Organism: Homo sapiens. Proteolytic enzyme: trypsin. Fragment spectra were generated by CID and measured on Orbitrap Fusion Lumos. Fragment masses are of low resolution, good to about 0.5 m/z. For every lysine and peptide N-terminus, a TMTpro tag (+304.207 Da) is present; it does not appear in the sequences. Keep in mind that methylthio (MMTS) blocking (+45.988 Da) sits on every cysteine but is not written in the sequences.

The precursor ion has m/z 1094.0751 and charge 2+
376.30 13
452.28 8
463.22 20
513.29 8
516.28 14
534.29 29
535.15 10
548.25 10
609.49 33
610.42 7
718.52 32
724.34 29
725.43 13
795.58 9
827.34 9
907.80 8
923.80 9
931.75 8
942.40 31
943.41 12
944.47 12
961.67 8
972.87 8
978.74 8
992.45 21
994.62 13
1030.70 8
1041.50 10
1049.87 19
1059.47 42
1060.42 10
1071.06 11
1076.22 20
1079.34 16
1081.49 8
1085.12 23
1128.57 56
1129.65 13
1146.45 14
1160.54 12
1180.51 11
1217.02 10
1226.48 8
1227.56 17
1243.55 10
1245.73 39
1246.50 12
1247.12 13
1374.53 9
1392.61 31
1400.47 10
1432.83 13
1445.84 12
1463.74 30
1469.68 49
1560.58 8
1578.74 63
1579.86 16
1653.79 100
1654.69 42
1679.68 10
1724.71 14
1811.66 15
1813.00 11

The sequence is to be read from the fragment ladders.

The precursor at m/z 1094.0751, charge 2+, has a neutral mass of 2186.136 Da.

Starting from water plus a proton (19.018), the y series reads from the C-terminus:
y(n) 609.49: +590.47 = an unread stretch
y(n) 724.34: +114.85 = D
y(n) 795.58: +71.24 = A
y(n) 942.40: +146.82 = F
y(n) 1041.50: +99.10 = V
y(n) 1128.57: +87.07 = S
y(n) 1243.55: +114.98 = D
y(n) 1469.68: +226.13 = a gap, perhaps E + P, or L/I + L/I
y(n) 1653.79: +184.11 = a gap, perhaps A + L/I, or P + S
y(n) 1724.71: +70.92 = A
Last y ion to MH+: 462.43 = a gap, perhaps A + S, or G + T, after taking off the terminal +304.21

b ions in order from the N-terminus, measured from a proton (1.007):
b1 376.30: +375.29 = A with the terminal +304.21
b2 463.22: +86.92 = S
b3 534.29: +71.07 = A
b5 718.52: +184.23 = a gap, perhaps A + L/I, or P + S
b7 944.47: +225.95 = a gap, perhaps E + P, or L/I + L/I
b8 1059.47: +115.00 = D
b9 1146.45: +86.98 = S
b10 1245.73: +99.28 = V
b11 1392.61: +146.88 = F
b12 1463.74: +71.13 = A
b13 1578.74: +115.00 = D
b14 1679.68: +100.94 = T
Final b -> MH+ less water: 489.45 = a gap, perhaps G + K(+304.21)

Together the steps give ASA<184.23><225.95>DSVFADT<489.45>, with each open stretch written as its mass.

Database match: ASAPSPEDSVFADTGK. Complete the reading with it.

The gap of 184.23 is PS, calculated 184.085.
The gap of 225.95 is PE, calculated 226.095.
The gap of 489.45 is GK[TMTpro], calculated 489.324.
Whole peptide: calculated 2186.135 Da, measured 2186.136.

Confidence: 0.99
What each peak is: 376.30 -> b(1), 463.22 -> b(2), 516.28 -> b(3)-H2O, 534.29 -> b(3), 535.15 -> b(3)+i, 609.49 -> y(3), 610.42 -> y(3)+i, 718.52 -> b(5), 724.34 -> y(4), 725.43 -> y(4)+i, 795.58 -> y(5), 827.34 -> y(13)(2+), 942.40 -> y(6), 943.41 -> y(6)+i, 944.47 -> b(7), 1041.50 -> y(7), 1059.47 -> b(8), 1060.42 -> b(8)+i, 1085.12 -> parent-H2O(2+), 1128.57 -> y(8), 1129.65 -> y(8)+i, 1146.45 -> b(9), 1226.48 -> y(9)-NH3, 1227.56 -> b(10)-H2O, 1243.55 -> y(9), 1245.73 -> b(10), 1392.61 -> b(11), 1463.74 -> b(12), 1469.68 -> y(11), 1578.74 -> b(13), 1579.86 -> b(13)+i, 1653.79 -> y(13), 1654.69 -> y(13)+i, 1679.68 -> b(14), 1724.71 -> y(14)